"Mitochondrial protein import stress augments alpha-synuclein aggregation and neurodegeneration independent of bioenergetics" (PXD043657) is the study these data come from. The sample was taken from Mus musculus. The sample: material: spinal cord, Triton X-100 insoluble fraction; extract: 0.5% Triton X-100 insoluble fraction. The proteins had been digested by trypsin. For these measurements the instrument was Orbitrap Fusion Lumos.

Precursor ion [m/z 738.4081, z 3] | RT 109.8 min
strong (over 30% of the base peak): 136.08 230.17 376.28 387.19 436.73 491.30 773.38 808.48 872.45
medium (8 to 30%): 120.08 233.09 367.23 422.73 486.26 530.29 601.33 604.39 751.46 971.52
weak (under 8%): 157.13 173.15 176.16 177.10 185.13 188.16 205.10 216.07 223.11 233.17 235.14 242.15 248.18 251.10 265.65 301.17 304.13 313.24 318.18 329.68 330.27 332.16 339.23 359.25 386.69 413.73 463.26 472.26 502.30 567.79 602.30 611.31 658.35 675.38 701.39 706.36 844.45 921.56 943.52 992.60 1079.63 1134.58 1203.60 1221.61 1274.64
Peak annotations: y1 +K[+229.1629] (376.28) | y2 +D (491.30) | y3 +I (604.39) | y4 +F (751.46) | y5 +G (808.48) | y6 +I (921.56) | y7 +A (992.60) | y8 +S (1079.63) | b1 +[+229.1629]-H (367.23) | b2 +Y (530.29) | b2++ (265.65) | b3 +A (601.33) | b3++ (301.17) | b4 +G (658.35) | b4++ (329.68) | b5 +D (773.38) | b5++ (387.19) | b6 +V (872.45) | b6++ (436.73) | b7 +V (971.52) | b7++ (486.26) | b8 +Y (1134.58) | b8++ (567.79) | b9 +S (1221.61) | b9++ (611.31) | y1-NH3 (359.25) | b9-H2O (1203.60) | b9-H2O++ (602.30) | b10-H2O (1274.64) | a1 (339.23) | a2 (502.30) | a6 (844.45) | a7 (943.52) | internal AI-CO (157.13) | internal GF-CO (177.10) | internal AI (185.13) | internal GF (205.10) | internal YS-CO (223.11) | internal YS-H2O (233.09) | internal AIG (242.15) | internal YS (251.10) | internal IGF (318.18) | imm F (120.08) | imm Y (136.08) | whole tag (230.17)
Proposed peptide: [+229.1629]-HYAGDVVYSAIGFIDK[+229.1629] (confidence 99%)
Formula: C98[13C]8H159N21[15N]2O28
Calculated mass: 2212.1934 Da
Matched intensity: 91%
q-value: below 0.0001
From protein: Unconventional myosin-Id (Myo1d, Q5SYD0)
Residues: 507-522
Measured neutral mass: 2212.202 Da
Order not shown by the fragments: none